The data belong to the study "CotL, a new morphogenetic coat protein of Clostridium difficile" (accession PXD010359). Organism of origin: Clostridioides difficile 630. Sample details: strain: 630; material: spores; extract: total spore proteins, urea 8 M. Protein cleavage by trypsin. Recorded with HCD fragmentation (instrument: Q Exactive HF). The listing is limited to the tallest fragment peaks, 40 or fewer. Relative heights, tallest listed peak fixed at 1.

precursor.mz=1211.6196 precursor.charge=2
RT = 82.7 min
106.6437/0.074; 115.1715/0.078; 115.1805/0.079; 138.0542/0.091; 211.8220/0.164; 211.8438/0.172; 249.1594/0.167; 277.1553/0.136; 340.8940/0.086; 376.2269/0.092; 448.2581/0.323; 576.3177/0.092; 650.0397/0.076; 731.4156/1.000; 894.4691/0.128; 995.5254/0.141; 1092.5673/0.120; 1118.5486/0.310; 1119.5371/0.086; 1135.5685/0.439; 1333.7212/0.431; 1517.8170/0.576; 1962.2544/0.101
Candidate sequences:
1) YIVAEQSNPSPIQTYPSVMGLK	90%
PTMs: none; Calculated mass: 2421.2250 Da; Backbone bonds with an ion: 8 of 21; Precursor neutral mass: 2421.225 Da
Annotation:
m/z 249.1594: a2
m/z 277.1553: b2
m/z 376.2269: b3
m/z 448.2581: y4
m/z 731.4156: y7
m/z 894.4691: y8
m/z 995.5254: y9
m/z 1333.7212: y12
m/z 1517.8170: y14